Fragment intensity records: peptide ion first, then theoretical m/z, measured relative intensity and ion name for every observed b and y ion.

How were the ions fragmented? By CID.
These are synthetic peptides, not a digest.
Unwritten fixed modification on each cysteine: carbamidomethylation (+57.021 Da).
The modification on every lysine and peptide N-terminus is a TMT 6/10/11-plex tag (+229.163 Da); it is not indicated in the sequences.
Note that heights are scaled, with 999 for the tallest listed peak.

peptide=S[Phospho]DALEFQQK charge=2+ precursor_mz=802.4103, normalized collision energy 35
376.28	290	y1
397.17	90	b1
504.33	240	y2
511.30	20	y6++
512.20	470	b2
546.82	40	y7++
583.23	180	b3
632.39	210	y3
696.32	290	b4
779.46	649	y4
825.36	280	b5
908.50	490	y5
972.43	150	b6
1021.59	290	y6
1092.63	999	y7
1100.49	170	b7
1207.65	290	y8
1228.54	120	b8

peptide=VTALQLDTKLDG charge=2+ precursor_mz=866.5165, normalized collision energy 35
329.24	90	b1
430.29	80	b2
501.32	150	b3
614.41	160	b4
661.41	50	y4
714.94	360	b9++
742.47	190	b5
762.46	440	y5
771.49	190	b10++
829.00	999	b11++
855.55	50	b6
877.48	100	y6
970.58	420	b7
990.57	160	y7
1071.62	30	b8
1118.63	120	y8
1231.71	110	y9
1302.75	70	y10
1403.79	180	y11

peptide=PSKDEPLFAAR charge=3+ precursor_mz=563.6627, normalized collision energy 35
175.12	50	y1
386.26	50	b3++
414.26	20	b2
443.77	999	b4++
464.26	30	y4
508.29	460	b5++
556.82	10	b6++
577.35	30	y5
613.36	290	b7++
638.37	30	y9++
674.40	300	y6
681.88	30	y10++
686.90	350	b8++
722.42	390	b9++
757.93	280	b10++
803.44	310	y7
886.54	10	b4
918.47	30	y8

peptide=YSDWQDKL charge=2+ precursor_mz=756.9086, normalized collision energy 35
393.23	90	b1
480.27	60	b2
489.36	899	y2
595.29	979	b3
604.39	80	y3
691.36	350	b7++
732.45	100	y4
781.37	70	b4
909.43	80	b5
918.52	839	y5
1024.46	999	b6
1033.55	70	y6
1120.58	190	y7

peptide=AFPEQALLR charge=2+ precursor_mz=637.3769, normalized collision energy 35
288.20	20	y2
300.70	30	y5++
301.21	509	b1
401.29	250	y3
413.74	30	y7++
448.28	699	b2
472.32	50	y4
487.28	20	y8++
545.33	20	b3
600.38	490	y5
674.37	450	b4
729.43	50	y6
802.43	160	b5
826.48	999	y7
873.47	390	b6
973.55	539	y8
986.55	350	b7
1099.63	260	b8